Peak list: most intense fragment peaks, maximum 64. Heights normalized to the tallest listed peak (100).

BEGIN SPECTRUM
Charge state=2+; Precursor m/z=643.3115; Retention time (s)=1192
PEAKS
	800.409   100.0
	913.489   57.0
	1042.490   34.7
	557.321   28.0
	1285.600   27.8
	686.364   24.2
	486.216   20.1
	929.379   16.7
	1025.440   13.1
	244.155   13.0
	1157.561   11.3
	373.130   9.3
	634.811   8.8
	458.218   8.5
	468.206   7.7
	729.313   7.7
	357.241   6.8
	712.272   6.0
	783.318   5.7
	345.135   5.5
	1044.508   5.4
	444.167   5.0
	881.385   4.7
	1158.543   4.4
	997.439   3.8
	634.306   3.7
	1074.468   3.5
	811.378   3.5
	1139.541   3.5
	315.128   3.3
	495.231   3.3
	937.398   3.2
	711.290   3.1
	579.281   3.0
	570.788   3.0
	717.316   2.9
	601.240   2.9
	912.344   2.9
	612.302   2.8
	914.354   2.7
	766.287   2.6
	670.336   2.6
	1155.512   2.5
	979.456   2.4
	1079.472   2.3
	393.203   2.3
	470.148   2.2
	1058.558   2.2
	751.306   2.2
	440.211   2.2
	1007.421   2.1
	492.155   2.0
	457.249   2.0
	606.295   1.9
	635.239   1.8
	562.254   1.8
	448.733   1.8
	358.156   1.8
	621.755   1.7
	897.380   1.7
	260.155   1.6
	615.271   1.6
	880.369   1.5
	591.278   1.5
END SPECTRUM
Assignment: GADEINEAEIPK
Match confidence: high, 99%
Modified residues: none; Error: -8.8 ppm; Matched intensity: 69%; Bonds covered: 6 of 11; From protein: NADH-ubiquinone oxidoreductase 78 kDa subunit, mitochondrial (PDIGIT_LOCUS3980, A0A9W4XGM6); Neutral mass: 1284.608 Da; Termini: one end was not made by the enzyme; Order taken from the database: G1-A2, D3-E4, A8-E9, I10-K12
Peak assignments:
- 315.128: int NEA
- 345.135: a4
- 357.241: y3
- 358.156: int DEI
- 373.130: b4
- 444.167: int NEAE
- 448.733: y8-17^2
- 457.249: y8^2
- 458.218: a5
- 468.206: b5-18
- 486.216: b5
- 557.321: y5
- 579.281: y10^2
- 606.295: y11-17^2
- 634.306: precursor-18^2
- 634.811: precursor-17^2
- 686.364: y6
- 711.290: b7-18
- 712.272: b7-17
- 729.313: b7
- 783.318: b8-17
- 800.409: y7
- 912.344: b9-17
- 913.489: y8
- 929.379: b9
- 1025.440: b10-17
- 1139.541: y10-18
- 1157.561: y10

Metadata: Sample organism: Periconia digitata. Recorded for this sample: strain: Y3 (CNCM I-4278); material: mycelium. For digestion, trypsin was used. The mass spectrometer used for acquisition was timsTOF Pro.